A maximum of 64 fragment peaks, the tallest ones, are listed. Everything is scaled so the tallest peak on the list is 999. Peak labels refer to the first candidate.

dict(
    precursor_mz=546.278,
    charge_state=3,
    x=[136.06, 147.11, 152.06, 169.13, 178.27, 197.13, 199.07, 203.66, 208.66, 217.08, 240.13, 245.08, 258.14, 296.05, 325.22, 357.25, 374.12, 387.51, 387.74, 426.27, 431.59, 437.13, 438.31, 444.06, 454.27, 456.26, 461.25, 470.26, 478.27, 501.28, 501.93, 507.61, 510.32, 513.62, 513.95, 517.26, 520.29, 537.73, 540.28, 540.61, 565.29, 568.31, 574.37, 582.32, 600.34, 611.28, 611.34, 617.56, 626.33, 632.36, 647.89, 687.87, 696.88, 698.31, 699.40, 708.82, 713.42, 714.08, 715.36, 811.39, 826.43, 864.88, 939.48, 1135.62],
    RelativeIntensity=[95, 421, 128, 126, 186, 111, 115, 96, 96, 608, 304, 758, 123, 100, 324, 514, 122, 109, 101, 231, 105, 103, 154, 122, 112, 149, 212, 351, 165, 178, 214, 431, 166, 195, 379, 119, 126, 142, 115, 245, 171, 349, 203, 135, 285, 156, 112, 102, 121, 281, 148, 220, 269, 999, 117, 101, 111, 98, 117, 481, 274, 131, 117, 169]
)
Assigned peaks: 147.11 -> y1, 169.13 -> int PV-CO, 197.13 -> int PV, 217.08 -> a2, 240.13 -> int EK-H2O, 245.08 -> b2, 258.14 -> int EK, 325.22 -> int KPV, 357.25 -> y3, 374.12 -> b3, 426.27 -> y4-H3PO4, 438.31 -> int PVKL, 454.27 -> int EKPV, 461.25 -> b8-H2O++, 470.26 -> b8++, 513.62 -> precursor-H3PO4+++, 540.28 -> precursor-H2O+++, 540.61 -> precursor-NH3+++, 568.31 -> y10++, 600.34 -> y6-H3PO4, 611.28 -> y5, 632.36 -> y11++, 647.89 -> y12-H3PO4++, 687.87 -> y12-H2O++, 696.88 -> y12++, 713.42 -> y7-H3PO4, 811.39 -> y7, 826.43 -> b7, 1135.62 -> y10
Hits:
1. DEEKPVKLSSS[Phospho]PLK (0.90)
2. DEEKPVKLSS[Phospho]SPLK (0.05)
These differ only in where the modification sits.
Mods: phosphorylation on S11
Calculated mass: 1635.8121 Da
Intensity explained: 57%
Bond coverage: 8 of 13
Precursor neutral mass: 1635.812 Da
Order taken from the database: D1-E2, P5-K7, S10-S11, P12-L13

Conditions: Organisms in this study: Saccharomyces cerevisiae and Homo sapiens. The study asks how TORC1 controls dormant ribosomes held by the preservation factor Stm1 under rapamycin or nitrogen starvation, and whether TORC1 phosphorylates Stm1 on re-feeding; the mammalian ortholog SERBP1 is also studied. Sample details: extract: phosphopeptides (Fe(III)-IMAC enrichment). Which instrument? Orbitrap Fusion Lumos.